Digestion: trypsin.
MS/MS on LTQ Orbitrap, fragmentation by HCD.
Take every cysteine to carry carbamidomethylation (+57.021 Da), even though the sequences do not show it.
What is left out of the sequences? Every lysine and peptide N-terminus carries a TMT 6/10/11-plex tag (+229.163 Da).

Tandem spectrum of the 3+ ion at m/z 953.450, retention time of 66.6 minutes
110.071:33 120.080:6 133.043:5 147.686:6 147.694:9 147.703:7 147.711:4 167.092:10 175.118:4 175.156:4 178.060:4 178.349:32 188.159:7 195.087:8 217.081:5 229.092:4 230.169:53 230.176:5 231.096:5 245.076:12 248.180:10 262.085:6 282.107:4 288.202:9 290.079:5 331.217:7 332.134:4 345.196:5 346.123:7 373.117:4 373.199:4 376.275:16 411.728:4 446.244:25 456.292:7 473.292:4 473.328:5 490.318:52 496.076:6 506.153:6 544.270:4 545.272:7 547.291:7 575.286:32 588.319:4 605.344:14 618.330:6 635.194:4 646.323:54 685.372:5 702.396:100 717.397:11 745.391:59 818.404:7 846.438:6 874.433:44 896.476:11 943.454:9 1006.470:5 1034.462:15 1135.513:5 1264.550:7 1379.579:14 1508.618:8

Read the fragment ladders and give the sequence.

The uncharged mass of the precursor at m/z 953.450 (3+) is 2857.328 Da.

y series (read from the C-terminus; start 19.018, water plus a proton):
y1 376.275: +357.257 = K(+229.16)
y2 490.318: +114.043 = N
y3 605.344: +115.026 = D
y4 702.396: +97.052 = P
y6 896.476: +194.080 = a gap that may be G + H (this step gives no order)
Whole peptide (MH+) minus the last y ion: 1961.86 = an open gap

The b ladder begins at 1.007 (a proton) and is read from the N-terminus:
b1 331.217: +330.210 = T with the terminal +229.16
b2 446.244: +115.027 = D
b3 575.286: +129.042 = E
b4 646.323: +71.037 = A
b5 745.391: +99.068 = V
b6 874.433: +129.042 = E
b7 1034.462: +160.029 = C(+57.02)
b8 1135.513: +101.051 = T
b9 1264.550: +129.037 = E
b10 1379.579: +115.029 = D
b11 1508.618: +129.039 = E

Given the precursor mass, the b ion at 1508.618 and the y ion at 896.476 break bonds that are 454.25 apart: an open gap

Putting the steps together: TDEAVECTEDE{454.25}{194.080}PDNK. This is not a full sequence.

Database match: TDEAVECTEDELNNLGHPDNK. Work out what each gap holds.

454.25 Da is LNNL, whose residues add up to 454.254.
194.080 Da is GH, whose residues add up to 194.080.
Its calculated mass is 2857.344 Da, and the precursor gives 2857.328.

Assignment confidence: 99%
Identified fragments: 376.275 y_1 | 490.318 y_2 | 605.344 y_3 | 702.396 y_4 | 896.476 y_6 | 331.217 b_1 | 446.244 b_2 | 575.286 b_3 | 646.323 b_4 | 745.391 b_5 | 874.433 b_6 | 1034.462 b_7 | 1135.513 b_8 | 1264.550 b_9 | 1379.579 b_10 | 1508.618 b_11 | 473.292 y_2-NH3 | 588.319 y_3-NH3 | 685.372 y_4-NH3 | 547.291 a_3 | 618.330 a_4 | 717.397 a_5 | 846.438 a_6 | 1006.470 a_7 | 167.092 internal GH-CO | 195.087 internal GH | 217.081 internal DE-CO | 229.092 internal NN | 231.096 internal TE | 245.076 internal DE | 262.085 internal CT | 290.079 internal EC | 346.123 internal TED | 506.153 internal CTED | 110.071 imm(H) | 133.043 imm(C(cam)) | 230.169 whole tag